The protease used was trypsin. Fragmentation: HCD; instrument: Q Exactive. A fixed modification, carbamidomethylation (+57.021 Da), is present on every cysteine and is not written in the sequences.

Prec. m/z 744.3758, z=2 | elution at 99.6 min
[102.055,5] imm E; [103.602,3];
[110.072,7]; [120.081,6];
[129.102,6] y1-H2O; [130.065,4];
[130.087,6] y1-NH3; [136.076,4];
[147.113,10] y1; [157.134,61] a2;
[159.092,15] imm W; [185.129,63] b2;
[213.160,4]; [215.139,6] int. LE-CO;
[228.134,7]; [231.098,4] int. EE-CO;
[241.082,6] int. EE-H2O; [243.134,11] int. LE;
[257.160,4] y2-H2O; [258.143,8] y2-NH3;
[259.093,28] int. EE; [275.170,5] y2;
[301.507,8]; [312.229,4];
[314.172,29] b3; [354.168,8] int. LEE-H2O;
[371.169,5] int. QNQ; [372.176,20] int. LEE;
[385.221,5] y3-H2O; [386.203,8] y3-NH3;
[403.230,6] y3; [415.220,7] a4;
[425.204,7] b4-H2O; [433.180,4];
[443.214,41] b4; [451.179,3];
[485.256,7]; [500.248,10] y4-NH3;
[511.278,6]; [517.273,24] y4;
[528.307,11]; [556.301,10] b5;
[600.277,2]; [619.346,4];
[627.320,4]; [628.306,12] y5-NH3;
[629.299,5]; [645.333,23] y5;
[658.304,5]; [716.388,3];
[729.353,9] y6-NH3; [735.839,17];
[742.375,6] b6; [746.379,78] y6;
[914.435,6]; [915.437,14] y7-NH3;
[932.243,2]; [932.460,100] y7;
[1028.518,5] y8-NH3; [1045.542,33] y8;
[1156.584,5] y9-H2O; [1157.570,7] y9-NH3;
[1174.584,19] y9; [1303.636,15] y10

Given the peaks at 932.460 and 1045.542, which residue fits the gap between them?
The gap is 113.082, which matches leucine or isoleucine (L/I), residue mass 113.084.

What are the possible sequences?
ALEELWTQNQQK
Probability: 99%
Lower-ranked matches: -